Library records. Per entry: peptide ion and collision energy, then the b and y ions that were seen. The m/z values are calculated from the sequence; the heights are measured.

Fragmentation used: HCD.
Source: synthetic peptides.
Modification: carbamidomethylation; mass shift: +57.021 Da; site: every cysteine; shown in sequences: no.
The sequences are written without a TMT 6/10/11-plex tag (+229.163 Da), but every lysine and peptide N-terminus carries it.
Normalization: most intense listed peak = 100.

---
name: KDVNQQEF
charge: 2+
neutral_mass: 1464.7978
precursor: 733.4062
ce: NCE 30
mz: [166.086, 295.129, 423.187, 458.287, 522.316, 586.345, 587.428, 650.867, 702.455, 801.523, 915.566, 1043.625, 1171.684]
intensity: [8, 2, 3, 17, 36, 73, 5, 100, 13, 5, 8, 8, 2]
ann: ["y(1)", "y(2)", "y(3)", "b(4) 2+", "b(5) 2+", "b(6) 2+", "b(1)", "b(7) 2+", "b(2)", "b(3)", "b(4)", "b(5)", "b(6)"]

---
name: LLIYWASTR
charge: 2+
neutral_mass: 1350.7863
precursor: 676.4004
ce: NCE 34
mz: [175.119, 276.167, 343.254, 363.199, 434.236, 456.338, 569.422, 620.315, 732.486, 783.378, 896.462, 918.565, 989.602, 1009.547, 1076.634, 1177.682]
intensity: [67, 7, 100, 5, 17, 71, 67, 24, 82, 49, 47, 29, 43, 93, 20, 6]
ann: ["y(1)", "y(2)", "b(1)", "y(3)", "y(4)", "b(2)", "b(3)", "y(5)", "b(4)", "y(6)", "y(7)", "b(5)", "b(6)", "y(8)", "b(7)", "b(8)"]

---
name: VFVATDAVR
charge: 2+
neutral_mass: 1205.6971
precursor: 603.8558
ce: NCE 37
mz: [175.119, 274.187, 329.239, 345.224, 460.251, 476.307, 561.299, 575.375, 632.336, 646.413, 731.405, 747.460, 862.487, 878.473, 933.524, 1032.593]
intensity: [70, 5, 46, 100, 5, 37, 5, 39, 15, 27, 15, 8, 66, 49, 27, 8]
ann: ["y(1)", "y(2)", "b(1)", "y(3)", "y(4)", "b(2)", "y(5)", "b(3)", "y(6)", "b(4)", "y(7)", "b(5)", "b(6)", "y(8)", "b(7)", "b(8)"]

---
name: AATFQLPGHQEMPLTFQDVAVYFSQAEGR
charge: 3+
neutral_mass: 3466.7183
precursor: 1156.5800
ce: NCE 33
mz: [175.119, 232.140, 301.207, 361.183, 372.244, 432.220, 473.292, 560.279, 576.822, 620.361, 640.851, 647.311, 705.372, 748.419, 770.893, 794.379, 819.419, 861.503, 875.961, 926.485, 957.442, 964.481, 1000.019, 1015.577, 1056.511, 1064.048, 1121.562, 1127.548, 1152.636, 1171.096, 1206.615, 1226.616, 1227.081, 1256.149, 1280.695, 1304.118, 1337.680, 1341.643, 1409.737, 1469.702, 1540.778, 1616.770, 1717.818, 1927.955]
intensity: [3, 8, 5, 2, 3, 5, 5, 3, 22, 7, 30, 8, 100, 31, 61, 11, 8, 58, 10, 3, 20, 4, 1, 10, 10, 4, 11, 17, 7, 4, 6, 10, 2, 3, 2, 2, 1, 8, 3, 6, 4, 6, 4, 5]
ann: ["y(1)", "y(2)", "b(1)", "y(3)", "b(2)", "y(4)", "b(3)", "y(5)", "b(9) 2+", "b(4)", "b(10) 2+", "y(6)", "b(11) 2+", "b(5)", "b(12) 2+", "y(7)", "b(13) 2+", "b(6)", "b(14) 2+", "b(15) 2+", "y(8)", "y(17) 2+", "b(16) 2+", "b(8)", "y(9)", "b(17) 2+", "b(18) 2+", "y(10)", "b(9)", "b(19) 2+", "b(20) 2+", "y(11)", "y(21) 2+", "b(21) 2+", "b(10)", "y(23) 2+", "b(22) 2+", "y(12)", "b(11)", "y(13)", "b(12)", "y(14)", "y(15)", "y(17)"]

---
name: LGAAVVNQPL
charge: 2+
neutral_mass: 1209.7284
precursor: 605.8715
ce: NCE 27
mz: [132.102, 229.155, 357.213, 471.313, 542.350, 641.418, 740.487, 854.530, 982.588]
intensity: [3, 100, 2, 1, 8, 28, 15, 7, 16]
ann: ["y(1)", "y(2)", "y(3)", "b(3)", "b(4)", "b(5)", "b(6)", "b(7)", "b(8)"]

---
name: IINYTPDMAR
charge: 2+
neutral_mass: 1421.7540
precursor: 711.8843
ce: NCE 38
mz: [175.119, 246.156, 343.254, 377.197, 456.338, 492.223, 570.381, 589.276, 690.324, 733.445, 834.492, 853.387, 967.430, 1046.572, 1080.514, 1177.612, 1248.650]
intensity: [51, 7, 69, 100, 27, 2, 32, 15, 8, 22, 23, 6, 16, 19, 26, 3, 4]
ann: ["y(1)", "y(2)", "b(1)", "y(3)", "b(2)", "y(4)", "b(3)", "y(5)", "y(6)", "b(4)", "b(5)", "y(7)", "y(8)", "b(7)", "y(9)", "b(8)", "b(9)"]

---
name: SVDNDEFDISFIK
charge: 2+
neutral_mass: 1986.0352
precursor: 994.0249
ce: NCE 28
mz: [317.202, 376.276, 416.271, 489.360, 531.298, 636.428, 645.341, 723.460, 760.367, 836.544, 889.410, 951.571, 1036.479, 1098.640, 1151.505, 1227.682, 1264.589, 1342.709, 1351.621, 1456.752, 1498.690, 1571.779, 1611.774]
intensity: [22, 96, 31, 32, 100, 21, 9, 38, 59, 71, 25, 12, 13, 14, 64, 24, 17, 5, 10, 26, 7, 9, 12]
ann: ["b(1)", "y(1)", "b(2)", "y(2)", "b(3)", "y(3)", "b(4)", "y(4)", "b(5)", "y(5)", "b(6)", "y(6)", "b(7)", "y(7)", "b(8)", "y(8)", "b(9)", "y(9)", "b(10)", "y(10)", "b(11)", "y(11)", "b(12)"]

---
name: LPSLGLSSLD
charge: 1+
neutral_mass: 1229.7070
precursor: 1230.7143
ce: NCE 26
mz: [343.254, 440.307, 527.339, 591.298, 640.423, 697.445, 704.383, 810.529, 888.467, 897.561, 984.593, 1097.677]
intensity: [32, 3, 8, 1, 24, 14, 3, 32, 100, 23, 22, 40]
ann: ["b(1)", "b(2)", "b(3)", "y(6)", "b(4)", "b(5)", "y(7)", "b(6)", "y(9)", "b(7)", "b(8)", "b(9)"]

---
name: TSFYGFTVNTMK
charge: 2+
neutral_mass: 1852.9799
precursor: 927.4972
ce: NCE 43
mz: [331.218, 376.276, 418.250, 507.316, 535.299, 565.318, 608.364, 722.407, 728.382, 785.403, 821.475, 922.523, 932.472, 1033.519, 1069.591, 1126.613, 1132.588, 1246.631, 1289.676]
intensity: [66, 76, 100, 40, 3, 81, 29, 35, 42, 69, 13, 10, 37, 25, 4, 5, 7, 8, 4]
ann: ["b(1)", "y(1)", "b(2)", "y(2)", "y(7) 2+", "b(3)", "y(3)", "y(4)", "b(4)", "b(5)", "y(5)", "y(6)", "b(6)", "b(7)", "y(7)", "y(8)", "b(8)", "b(9)", "y(9)"]

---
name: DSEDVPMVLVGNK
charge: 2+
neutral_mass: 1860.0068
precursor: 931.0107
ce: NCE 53
mz: [345.197, 376.276, 432.229, 490.319, 547.340, 561.272, 646.409, 676.299, 775.367, 872.420, 1003.460]
intensity: [40, 9, 16, 3, 6, 22, 3, 100, 10, 5, 2]
ann: ["b(1)", "y(1)", "b(2)", "y(2)", "y(3)", "b(3)", "y(4)", "b(4)", "b(5)", "b(6)", "b(7)"]

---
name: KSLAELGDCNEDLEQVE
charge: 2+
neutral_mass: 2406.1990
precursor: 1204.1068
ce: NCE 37
mz: [148.060, 247.129, 375.187, 587.428, 636.882, 674.460, 716.897, 773.919, 787.544, 838.440, 858.581, 895.953, 952.495, 987.624, 1017.017, 1081.046, 1100.708, 1157.729, 1272.756, 1432.787, 1546.830, 1675.873, 1790.900]
intensity: [25, 12, 5, 46, 99, 24, 19, 27, 27, 26, 31, 100, 9, 49, 12, 2, 18, 9, 22, 2, 2, 1, 1]
ann: ["y(1)", "y(2)", "y(3)", "b(1)", "b(8) 2+", "b(2)", "b(9) 2+", "b(10) 2+", "b(3)", "b(11) 2+", "b(4)", "b(12) 2+", "b(13) 2+", "b(5)", "b(14) 2+", "b(15) 2+", "b(6)", "b(7)", "b(8)", "b(9)", "b(10)", "b(11)", "b(12)"]

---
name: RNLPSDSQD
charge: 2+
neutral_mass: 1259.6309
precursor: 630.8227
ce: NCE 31
mz: [262.103, 349.135, 355.729, 386.271, 399.245, 456.759, 500.275, 564.304, 613.398, 648.247, 761.331, 912.510, 999.542]
intensity: [4, 2, 2, 2, 4, 100, 6, 30, 8, 10, 3, 6, 4]
ann: ["y(2)", "y(3)", "b(4) 2+", "b(1)", "b(5) 2+", "b(6) 2+", "b(7) 2+", "b(8) 2+", "b(3)", "y(6)", "y(7)", "b(6)", "b(7)"]

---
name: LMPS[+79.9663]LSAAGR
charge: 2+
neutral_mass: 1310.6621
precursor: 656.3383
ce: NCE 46
mz: [175.119, 232.140, 303.178, 343.254, 374.215, 461.247, 474.295, 574.331]
intensity: [66, 8, 8, 100, 8, 6, 53, 4]
ann: ["y(1)", "y(2)", "y(3)", "b(1)", "y(4)", "y(5)", "b(2)", "y(6)"]